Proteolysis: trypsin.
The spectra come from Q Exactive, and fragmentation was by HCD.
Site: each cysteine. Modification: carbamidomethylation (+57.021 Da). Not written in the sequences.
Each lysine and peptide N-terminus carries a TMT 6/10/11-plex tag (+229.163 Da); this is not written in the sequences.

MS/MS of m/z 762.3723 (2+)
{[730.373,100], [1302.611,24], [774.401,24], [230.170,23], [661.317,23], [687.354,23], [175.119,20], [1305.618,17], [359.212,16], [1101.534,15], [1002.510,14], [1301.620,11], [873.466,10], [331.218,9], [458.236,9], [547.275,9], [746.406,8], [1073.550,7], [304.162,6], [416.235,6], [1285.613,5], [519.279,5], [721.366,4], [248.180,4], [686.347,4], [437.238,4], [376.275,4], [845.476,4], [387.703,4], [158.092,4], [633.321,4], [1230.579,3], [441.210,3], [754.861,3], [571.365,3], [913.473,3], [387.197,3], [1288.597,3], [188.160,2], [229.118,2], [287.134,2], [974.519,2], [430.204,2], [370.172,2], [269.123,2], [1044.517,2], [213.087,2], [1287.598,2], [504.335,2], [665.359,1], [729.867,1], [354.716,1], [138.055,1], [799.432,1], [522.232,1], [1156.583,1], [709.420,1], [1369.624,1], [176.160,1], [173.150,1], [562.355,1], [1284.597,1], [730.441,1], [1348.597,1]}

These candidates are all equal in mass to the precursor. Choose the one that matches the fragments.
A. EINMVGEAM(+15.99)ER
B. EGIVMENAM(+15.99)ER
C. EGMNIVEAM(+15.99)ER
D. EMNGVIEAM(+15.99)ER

Choice C, EGMNIVEAM(+15.99)ER. Matched ions (b and y): 7 for A, 7 for B, 11 for C and 8 for D.

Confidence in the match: 99%
Identified fragments:
730.373 precursor-64(2+)
774.401 b5
230.170 tag ion
661.317 b4
175.119 y1
359.212 b1
1101.534 y10-64
1002.510 b7
873.466 b6
331.218 a1
458.236 y4-64
547.275 b3
746.406 a5
1073.550 b8
304.162 y2
416.235 b2
519.279 a3
686.347 y6-64
845.476 a6
158.092 y1-17
633.321 a4
913.473 y8-64
387.197 y3-64
287.134 y2-17
974.519 a7
1044.517 y9-64
799.432 y7-64
522.232 y4
1156.583 b9-64